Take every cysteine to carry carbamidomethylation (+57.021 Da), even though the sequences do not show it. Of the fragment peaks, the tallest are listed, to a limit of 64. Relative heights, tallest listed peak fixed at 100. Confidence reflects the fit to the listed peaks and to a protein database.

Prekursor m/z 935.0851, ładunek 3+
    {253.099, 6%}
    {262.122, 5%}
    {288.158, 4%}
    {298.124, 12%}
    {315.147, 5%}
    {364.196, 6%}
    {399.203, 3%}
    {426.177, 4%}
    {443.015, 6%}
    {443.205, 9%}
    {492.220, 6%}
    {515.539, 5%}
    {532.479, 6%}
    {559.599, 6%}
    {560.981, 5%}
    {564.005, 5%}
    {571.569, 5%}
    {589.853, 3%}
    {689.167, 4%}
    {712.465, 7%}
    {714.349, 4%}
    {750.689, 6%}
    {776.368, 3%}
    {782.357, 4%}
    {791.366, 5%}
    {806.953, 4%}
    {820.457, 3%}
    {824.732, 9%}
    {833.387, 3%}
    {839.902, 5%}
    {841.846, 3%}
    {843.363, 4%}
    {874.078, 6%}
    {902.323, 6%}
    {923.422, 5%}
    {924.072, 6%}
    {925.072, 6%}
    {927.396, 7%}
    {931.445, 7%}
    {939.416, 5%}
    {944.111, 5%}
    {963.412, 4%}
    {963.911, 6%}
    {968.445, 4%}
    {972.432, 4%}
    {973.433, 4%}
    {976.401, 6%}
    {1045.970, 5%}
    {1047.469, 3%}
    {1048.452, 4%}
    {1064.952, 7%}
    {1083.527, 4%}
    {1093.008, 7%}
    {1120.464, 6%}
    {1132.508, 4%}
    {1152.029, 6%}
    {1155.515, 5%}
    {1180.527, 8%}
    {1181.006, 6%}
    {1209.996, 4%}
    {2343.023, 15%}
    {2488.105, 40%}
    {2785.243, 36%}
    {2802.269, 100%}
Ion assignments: b2-NH3 at 298.124, b2 at 315.147, int(QGNV) at 399.203, b3-NH3 at 426.177, b3 at 443.205, y6 at 791.366, y14-NH3^2+ at 839.902, b7-NH3 at 843.363, y16-NH3^2+ at 963.412, y16-NH3^2+ isotope at 963.911, b19^2+ at 1132.508, y19^2+ at 1152.029, y20^2+ at 1180.527, y20-NH3 at 2343.023, y21 at 2488.105, precursor at 2802.269
Likeliest peptide: WQQGNVFSCSVMHEALHN(deam)HYTQK at M+1 (prob. 0.20); WQQGNVFSCSVMHEALHN(deam)HYTQ(deam)K (prob. 0.05)
Precursor neutral mass: 2802.233 Da (M+1 peak)

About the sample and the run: The enzyme used for digestion was trypsin. The instrument in this experiment was Q Exactive.